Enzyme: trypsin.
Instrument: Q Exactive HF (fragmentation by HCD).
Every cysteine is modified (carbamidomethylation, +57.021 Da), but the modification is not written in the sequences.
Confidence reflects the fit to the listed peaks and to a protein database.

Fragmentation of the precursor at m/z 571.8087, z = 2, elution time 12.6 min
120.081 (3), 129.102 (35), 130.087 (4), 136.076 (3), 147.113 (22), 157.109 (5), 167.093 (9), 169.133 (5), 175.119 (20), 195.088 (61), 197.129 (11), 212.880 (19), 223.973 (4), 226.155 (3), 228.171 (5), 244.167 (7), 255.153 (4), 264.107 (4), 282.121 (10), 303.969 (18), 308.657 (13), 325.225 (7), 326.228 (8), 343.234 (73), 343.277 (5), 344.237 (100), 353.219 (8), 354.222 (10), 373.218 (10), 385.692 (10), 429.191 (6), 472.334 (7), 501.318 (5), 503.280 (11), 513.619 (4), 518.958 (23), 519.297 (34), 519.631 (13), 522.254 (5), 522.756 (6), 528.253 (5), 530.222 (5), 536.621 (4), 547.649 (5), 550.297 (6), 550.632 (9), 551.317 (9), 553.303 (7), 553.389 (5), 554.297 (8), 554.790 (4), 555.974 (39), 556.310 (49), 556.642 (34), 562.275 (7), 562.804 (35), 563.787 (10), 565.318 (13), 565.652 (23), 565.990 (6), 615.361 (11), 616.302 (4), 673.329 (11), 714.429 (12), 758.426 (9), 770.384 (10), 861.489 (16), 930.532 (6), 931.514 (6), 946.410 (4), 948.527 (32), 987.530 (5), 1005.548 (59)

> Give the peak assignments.
immonium F = 120.081; y1-H2O = 157.109; a2 = 167.093; y1 = 175.119; b2 = 195.088; b3-H2O = 264.107; b3 = 282.121; y3 = 373.218; b4 = 429.191; y4 = 501.318; y9²⁺ = 503.280; b5 = 528.253; precursor-H2O²⁺ = 562.804; y5 = 615.361; y6 = 714.429; b7 = 770.384; y7 = 861.489; y8-H2O = 930.532; y8-NH3 = 931.514; y8 = 948.527; y9-H2O = 987.530; y9 = 1005.548

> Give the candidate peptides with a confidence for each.
1. HGSFVNKPTR (99%)

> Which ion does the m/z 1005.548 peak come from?
m/z 1005.548 is assigned as y9, that is, the last 9 residues (GSFVNKPTR), charge 1+.

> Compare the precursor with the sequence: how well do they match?
The calculated m/z equals 571.8069; accordingly, the error equals +3.2 ppm.